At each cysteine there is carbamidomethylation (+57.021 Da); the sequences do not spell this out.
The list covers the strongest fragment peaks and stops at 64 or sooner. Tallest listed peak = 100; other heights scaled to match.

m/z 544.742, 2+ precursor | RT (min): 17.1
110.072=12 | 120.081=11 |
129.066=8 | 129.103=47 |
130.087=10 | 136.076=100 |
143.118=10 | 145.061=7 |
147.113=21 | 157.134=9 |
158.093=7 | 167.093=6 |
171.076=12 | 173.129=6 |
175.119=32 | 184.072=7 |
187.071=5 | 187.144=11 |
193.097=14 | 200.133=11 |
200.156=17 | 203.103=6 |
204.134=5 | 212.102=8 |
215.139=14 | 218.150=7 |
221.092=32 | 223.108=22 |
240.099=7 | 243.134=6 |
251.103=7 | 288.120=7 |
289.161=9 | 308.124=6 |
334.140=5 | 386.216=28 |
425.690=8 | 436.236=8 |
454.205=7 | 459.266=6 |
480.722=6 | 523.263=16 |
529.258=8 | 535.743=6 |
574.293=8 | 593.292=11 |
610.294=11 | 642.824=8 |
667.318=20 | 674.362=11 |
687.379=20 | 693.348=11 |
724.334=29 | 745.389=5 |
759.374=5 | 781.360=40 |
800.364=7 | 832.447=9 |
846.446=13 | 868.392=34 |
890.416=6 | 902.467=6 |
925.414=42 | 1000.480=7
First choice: YGSGGGSSFGGR
P(correct): 99%
PTMs: none
Elemental formula: C45H65N15O17
Share of listed intensity explained: 47%
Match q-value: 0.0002
Taxon: Tenebrio molitor
Order taken from the database: S8-F9
Identified fragments:
110.072=12 = unknown | 120.081=11 = immonium F |
129.066=8 = unknown | 129.103=47 = unknown |
130.087=10 = unknown | 136.076=100 = immonium Y |
143.118=10 = unknown | 145.061=7 = internal-GS |
147.113=21 = unknown | 157.134=9 = unknown |
158.093=7 = y1-NH3 | 167.093=6 = unknown |
171.076=12 = unknown | 173.129=6 = unknown |
175.119=32 = y1 | 184.072=7 = unknown |
187.071=5 = unknown | 187.144=11 = unknown |
193.097=14 = a2 | 200.133=11 = unknown |
200.156=17 = unknown | 203.103=6 = unknown |
204.134=5 = unknown | 212.102=8 = unknown |
215.139=14 = unknown | 218.150=7 = unknown |
221.092=32 = b2 | 223.108=22 = unknown |
240.099=7 = unknown | 243.134=6 = unknown |
251.103=7 = unknown | 288.120=7 = unknown |
289.161=9 = y3 | 308.124=6 = b3 |
334.140=5 = unknown | 386.216=28 = unknown |
425.690=8 = y10-H2O++ | 436.236=8 = unknown |
454.205=7 = y11-H2O++ | 459.266=6 = unknown |
480.722=6 = unknown | 523.263=16 = y5 |
529.258=8 = unknown | 535.743=6 = unknown |
574.293=8 = unknown | 593.292=11 = unknown |
610.294=11 = y6 | 642.824=8 = unknown |
667.318=20 = y7 | 674.362=11 = unknown |
687.379=20 = unknown | 693.348=11 = unknown |
724.334=29 = y8 | 745.389=5 = unknown |
759.374=5 = unknown | 781.360=40 = y9 |
800.364=7 = unknown | 832.447=9 = unknown |
846.446=13 = unknown | 868.392=34 = y10 |
890.416=6 = unknown | 902.467=6 = unknown |
925.414=42 = y11 | 1000.480=7 = unknown

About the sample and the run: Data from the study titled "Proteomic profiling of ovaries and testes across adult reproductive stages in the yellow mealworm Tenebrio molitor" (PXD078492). The sample is from Tenebrio molitor. Gonad proteins digested to peptides; EASY-nLC 1200 with C18 trap and 15 cm analytical column, 120-min gradient, Q Exactive HF, data-dependent acquisition. Recorded for this sample: material: ovary; time: 1 days post-eclosion. Protein digestion was performed with trypsin. MS/MS on Q Exactive HF, fragmentation by HCD.